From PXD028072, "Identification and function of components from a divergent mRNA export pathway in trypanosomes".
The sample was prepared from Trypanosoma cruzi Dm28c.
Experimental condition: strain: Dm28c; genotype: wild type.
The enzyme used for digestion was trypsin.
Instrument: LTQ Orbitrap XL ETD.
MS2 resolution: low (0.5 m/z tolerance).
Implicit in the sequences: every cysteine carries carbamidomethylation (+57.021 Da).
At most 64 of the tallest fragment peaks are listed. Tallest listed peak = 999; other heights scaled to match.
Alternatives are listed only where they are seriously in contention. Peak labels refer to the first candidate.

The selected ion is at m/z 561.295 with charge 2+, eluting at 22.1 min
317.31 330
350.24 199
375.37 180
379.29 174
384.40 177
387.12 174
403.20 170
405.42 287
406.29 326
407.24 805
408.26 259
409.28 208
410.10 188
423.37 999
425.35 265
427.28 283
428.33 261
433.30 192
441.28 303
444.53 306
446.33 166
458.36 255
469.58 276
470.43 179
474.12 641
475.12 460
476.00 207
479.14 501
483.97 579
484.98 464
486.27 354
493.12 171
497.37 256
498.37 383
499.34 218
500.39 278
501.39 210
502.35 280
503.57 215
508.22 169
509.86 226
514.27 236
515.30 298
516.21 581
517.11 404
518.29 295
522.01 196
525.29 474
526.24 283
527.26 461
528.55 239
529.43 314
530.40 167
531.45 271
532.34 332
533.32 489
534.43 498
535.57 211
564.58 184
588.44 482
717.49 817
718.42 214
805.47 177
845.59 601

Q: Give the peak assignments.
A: y3 (317.31), y4 (446.33), y6 (588.44), y7 (717.49), y8 (845.59), y8++ (423.37), b3 (405.42), b4 (534.43), b7 (805.47), y5-NH3 (500.39), b4 isotope (535.57), y7 isotope (718.42)

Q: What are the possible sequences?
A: FEKEAAEIGK, 99%

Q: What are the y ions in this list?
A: y3, y4, y6, y7 and y8.

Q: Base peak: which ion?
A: The ion observed at m/z 423.37 is y8++. It represents the last 8 residues (KEAAEIGK), charge 2+.

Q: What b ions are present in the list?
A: b3, b4 and b7.